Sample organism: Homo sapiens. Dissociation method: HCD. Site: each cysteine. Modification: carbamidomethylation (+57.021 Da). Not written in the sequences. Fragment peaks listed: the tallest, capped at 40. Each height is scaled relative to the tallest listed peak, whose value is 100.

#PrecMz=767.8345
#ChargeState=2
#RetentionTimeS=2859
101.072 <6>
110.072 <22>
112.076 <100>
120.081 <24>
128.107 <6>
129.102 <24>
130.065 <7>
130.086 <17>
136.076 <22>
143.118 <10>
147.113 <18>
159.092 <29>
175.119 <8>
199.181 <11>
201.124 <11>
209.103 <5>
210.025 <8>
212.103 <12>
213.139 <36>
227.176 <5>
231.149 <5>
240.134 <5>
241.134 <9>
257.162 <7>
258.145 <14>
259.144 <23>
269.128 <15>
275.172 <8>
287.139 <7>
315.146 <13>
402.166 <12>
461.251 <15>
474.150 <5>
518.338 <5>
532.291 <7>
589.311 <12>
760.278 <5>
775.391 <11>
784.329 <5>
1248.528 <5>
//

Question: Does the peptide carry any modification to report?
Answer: Yes. What should be reported: acetylation on the N-terminus.

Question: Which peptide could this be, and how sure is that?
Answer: (ac)-PFDQDDWGAWQK, confident

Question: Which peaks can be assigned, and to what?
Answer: 101.072 -> Imm-Q; 112.076 -> a1; 120.081 -> Imm-F; 129.102 -> y1-H2O; 130.086 -> y1-NH3; 147.113 -> y1; 159.092 -> Imm-W; 257.162 -> y2-H2O; 258.145 -> y2-NH3; 259.144 -> a2; 269.128 -> b2-H2O; 275.172 -> y2; 287.139 -> b2; 315.146 -> internal WQ; 402.166 -> b3; 461.251 -> y3; 474.150 -> internal DQDD; 532.291 -> y4; 589.311 -> y5; 760.278 -> b6; 775.391 -> y6; 1248.528 -> y10